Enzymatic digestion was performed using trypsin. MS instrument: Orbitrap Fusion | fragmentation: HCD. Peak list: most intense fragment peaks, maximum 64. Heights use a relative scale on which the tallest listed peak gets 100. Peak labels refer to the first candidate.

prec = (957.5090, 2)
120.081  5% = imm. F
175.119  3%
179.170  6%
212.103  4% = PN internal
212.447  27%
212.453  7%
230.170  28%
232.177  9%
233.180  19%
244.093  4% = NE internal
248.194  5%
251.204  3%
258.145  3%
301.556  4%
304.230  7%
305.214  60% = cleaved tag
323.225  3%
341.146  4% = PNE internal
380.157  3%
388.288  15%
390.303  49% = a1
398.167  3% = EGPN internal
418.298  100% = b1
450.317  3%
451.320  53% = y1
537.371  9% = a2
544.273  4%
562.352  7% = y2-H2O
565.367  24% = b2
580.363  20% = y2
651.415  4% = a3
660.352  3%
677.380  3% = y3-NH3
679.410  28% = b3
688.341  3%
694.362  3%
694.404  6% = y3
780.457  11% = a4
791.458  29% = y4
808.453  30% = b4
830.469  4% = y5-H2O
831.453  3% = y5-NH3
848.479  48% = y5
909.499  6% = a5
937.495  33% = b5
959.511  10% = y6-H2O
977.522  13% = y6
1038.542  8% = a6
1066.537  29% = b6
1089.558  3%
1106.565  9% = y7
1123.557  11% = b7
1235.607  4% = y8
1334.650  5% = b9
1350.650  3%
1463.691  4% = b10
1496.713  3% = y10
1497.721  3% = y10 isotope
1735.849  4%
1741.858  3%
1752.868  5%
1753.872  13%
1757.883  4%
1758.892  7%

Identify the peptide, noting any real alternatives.
(+304.21)-LFNEEEGPNEK(+304.21) (99%)

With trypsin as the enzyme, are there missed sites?
No missed sites.